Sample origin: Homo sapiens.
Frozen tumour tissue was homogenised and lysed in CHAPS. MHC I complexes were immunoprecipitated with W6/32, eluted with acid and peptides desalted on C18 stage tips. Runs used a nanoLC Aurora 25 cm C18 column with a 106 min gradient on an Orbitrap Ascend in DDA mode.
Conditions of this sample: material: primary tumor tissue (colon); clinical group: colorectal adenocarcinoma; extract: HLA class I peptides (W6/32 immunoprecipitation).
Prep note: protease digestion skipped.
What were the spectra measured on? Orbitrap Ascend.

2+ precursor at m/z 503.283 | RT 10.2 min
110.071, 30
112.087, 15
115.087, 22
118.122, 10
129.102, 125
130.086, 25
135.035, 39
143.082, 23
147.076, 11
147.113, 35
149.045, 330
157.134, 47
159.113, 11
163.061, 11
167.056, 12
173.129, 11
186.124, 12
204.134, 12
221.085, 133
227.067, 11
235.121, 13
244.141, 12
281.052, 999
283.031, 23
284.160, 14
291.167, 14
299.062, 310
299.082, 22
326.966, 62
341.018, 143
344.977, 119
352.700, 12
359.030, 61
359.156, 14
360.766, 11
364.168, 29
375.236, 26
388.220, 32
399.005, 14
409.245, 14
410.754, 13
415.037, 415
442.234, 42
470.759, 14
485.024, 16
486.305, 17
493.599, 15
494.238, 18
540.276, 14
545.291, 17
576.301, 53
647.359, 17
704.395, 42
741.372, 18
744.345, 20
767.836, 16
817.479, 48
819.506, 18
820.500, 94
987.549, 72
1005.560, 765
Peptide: STIKSTPSGK
Confidence: 90%
Formula: C42H76N12O16
Monoisotopic mass: 1004.5502 Da
Matched intensity: 26%
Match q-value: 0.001
Source protein: Lymphocyte-specific protein 1 (LSP1, P33241)
Residues: 307-316
Neutral mass: 1004.551 Da
Ion assignments: {"147.113": "y1", "204.134": "y2", "291.167": "y3", "388.220": "y4", "576.301": "y6", "704.395": "y7", "352.700": "y7^2+", "817.479": "y8", "409.245": "y8^2+", "129.102": "y1-H2O", "130.086": "y1-NH3", "186.124": "y2-H2O", "284.160": "b3-H2O", "1005.560": "precursor"}